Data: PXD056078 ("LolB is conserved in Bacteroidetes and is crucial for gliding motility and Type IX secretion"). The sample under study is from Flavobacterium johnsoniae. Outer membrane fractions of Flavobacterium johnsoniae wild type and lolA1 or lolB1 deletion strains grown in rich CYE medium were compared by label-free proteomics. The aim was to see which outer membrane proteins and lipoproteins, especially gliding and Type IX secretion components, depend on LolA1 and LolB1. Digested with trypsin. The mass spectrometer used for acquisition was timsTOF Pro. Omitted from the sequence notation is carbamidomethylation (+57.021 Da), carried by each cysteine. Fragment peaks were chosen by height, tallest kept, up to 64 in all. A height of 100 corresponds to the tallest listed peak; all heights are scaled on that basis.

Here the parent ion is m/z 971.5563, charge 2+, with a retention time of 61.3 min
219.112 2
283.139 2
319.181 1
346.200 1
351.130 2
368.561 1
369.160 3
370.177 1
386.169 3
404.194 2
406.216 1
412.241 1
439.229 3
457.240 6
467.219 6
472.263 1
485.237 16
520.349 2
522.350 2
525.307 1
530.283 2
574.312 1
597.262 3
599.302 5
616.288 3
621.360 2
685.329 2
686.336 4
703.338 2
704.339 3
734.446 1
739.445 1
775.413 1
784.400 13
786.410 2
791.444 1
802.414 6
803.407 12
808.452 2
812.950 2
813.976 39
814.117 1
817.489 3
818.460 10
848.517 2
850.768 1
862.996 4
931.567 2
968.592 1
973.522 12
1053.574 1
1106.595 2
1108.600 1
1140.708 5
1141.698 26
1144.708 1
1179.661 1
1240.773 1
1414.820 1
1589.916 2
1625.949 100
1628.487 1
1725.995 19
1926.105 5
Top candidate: AFVPGGSSVPILPAELIFK, probability 90%
Error: +0.3 ppm
Explained intensity: 10%
Backbone bonds with an ion: 6 of 18
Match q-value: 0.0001
Observed mass: 1941.098 Da
Order taken from the database: A1-F2, V3-G5, G6-S8, P10-L12, P13-E15, L16-K19
Fragment annotation: 520.349 (y4), 817.489 (y7 +PAE), 1140.708 (y10 +PIL), 219.112 (b2 +AF), 472.263 (b5 +VPG), 703.338 (b8 +GSS), 802.414 (b9 +V), 685.329 (b8-H2O), 784.400 (b9-H2O)